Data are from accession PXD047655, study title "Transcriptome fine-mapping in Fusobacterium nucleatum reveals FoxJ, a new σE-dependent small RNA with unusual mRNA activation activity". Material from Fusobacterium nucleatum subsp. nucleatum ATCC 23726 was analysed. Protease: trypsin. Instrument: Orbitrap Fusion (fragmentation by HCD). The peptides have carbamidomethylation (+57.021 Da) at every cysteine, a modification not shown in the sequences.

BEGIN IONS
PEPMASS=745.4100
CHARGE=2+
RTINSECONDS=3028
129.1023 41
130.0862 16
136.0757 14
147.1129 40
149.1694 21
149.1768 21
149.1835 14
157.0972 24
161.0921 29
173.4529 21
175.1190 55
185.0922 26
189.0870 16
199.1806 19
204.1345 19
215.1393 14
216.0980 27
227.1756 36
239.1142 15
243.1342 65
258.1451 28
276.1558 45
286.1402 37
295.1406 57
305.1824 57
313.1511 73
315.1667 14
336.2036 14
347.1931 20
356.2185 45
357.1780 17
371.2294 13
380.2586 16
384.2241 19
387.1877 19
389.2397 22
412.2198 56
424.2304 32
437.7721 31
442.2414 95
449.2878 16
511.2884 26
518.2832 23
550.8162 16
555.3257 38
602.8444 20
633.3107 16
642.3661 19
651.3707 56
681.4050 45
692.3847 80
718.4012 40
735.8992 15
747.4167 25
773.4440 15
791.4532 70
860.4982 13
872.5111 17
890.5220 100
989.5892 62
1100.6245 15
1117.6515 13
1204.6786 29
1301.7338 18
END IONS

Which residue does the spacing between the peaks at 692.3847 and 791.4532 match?
A residue mass of 99.0684, that of valine (V), matches the observed gap of 99.0685.

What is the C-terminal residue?
Lysine, written K.

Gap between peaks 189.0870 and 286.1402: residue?
The gap equals 97.0532 and corresponds to proline (P), which has a residue mass of 97.0528.

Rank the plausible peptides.
TSPSQVVVHIHTGK
Conf.: 0.99
Close rivals: none in contention

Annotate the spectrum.
129.1023 (y1-H2O), 130.0862 (y1-NH3), 147.1129 (y1), 157.0972 (internal SP-CO), 161.0921 (a2), 185.0922 (internal SP), 189.0870 (b2), 204.1345 (y2), 216.0980 (internal SQ), 239.1142 (internal HT), 258.1451 (a3), 286.1402 (b3), 295.1406 (internal PSQ-H2O), 305.1824 (y3), 313.1511 (internal PSQ), 315.1667 (internal SQV), 336.2036 (internal VVH), 412.2198 (internal PSQV), 424.2304 (y4-H2O), 442.2414 (y4), 449.2878 (internal VVHI), 511.2884 (internal PSQVV), 550.8162 (y10-NH3^2), 555.3257 (y5), 602.8444 (y11^2), 642.3661 (y12-H2O^2), 651.3707 (y12^2), 692.3847 (y6), 773.4440 (y7-H2O), 791.4532 (y7), 872.5111 (y8-H2O), 890.5220 (y8), 989.5892 (y9), 1100.6245 (y10-NH3), 1117.6515 (y10), 1204.6786 (y11), 1301.7338 (y12)

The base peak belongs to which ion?
The ion y8 gives the peak at m/z 890.5220; it corresponds to the last 8 residues (VVHIHTGK), charge 1+.

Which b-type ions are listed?
b2 and b3.

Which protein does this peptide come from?
Small ribosomal subunit protein uS3 (rpsC, Q8RIG1), residues 60 to 73.

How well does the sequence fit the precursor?
Taking 745.4097 as the calculated m/z, the error equals +0.4 ppm.